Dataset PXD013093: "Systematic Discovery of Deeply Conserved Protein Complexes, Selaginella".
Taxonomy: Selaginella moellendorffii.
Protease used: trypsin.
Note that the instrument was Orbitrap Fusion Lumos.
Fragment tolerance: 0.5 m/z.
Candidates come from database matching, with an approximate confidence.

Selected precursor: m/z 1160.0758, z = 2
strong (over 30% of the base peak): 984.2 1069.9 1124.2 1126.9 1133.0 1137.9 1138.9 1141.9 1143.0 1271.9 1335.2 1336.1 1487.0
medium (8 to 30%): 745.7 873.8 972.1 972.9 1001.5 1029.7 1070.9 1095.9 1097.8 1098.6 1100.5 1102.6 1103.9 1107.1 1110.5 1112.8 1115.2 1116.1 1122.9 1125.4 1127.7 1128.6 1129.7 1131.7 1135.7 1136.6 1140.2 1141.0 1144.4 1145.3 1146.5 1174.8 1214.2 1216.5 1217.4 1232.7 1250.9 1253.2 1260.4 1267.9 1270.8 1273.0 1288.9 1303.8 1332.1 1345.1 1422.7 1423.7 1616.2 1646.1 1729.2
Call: EYVQALESQDSPVQASIADLR [0.99]
Formula: C99H159N27O37
Precursor error: -0.8 ppm
Share of listed intensity explained: 21%
Protein's organism: Selaginella moellendorffii
Order not fixed by the main ion series: Y2-A5, S8-Q9, D10-S11, S16-R21
Ions assigned:
745.7	y7
873.8	y8
972.9	y9
1069.9	y10
1070.9	y10 isotope
1095.9	y20 2+
1232.7	b11-H2O
1250.9	b11
1271.9	y12
1273.0	y12 isotope
1487.0	y14
1616.2	y15
1646.1	b15
1729.2	y16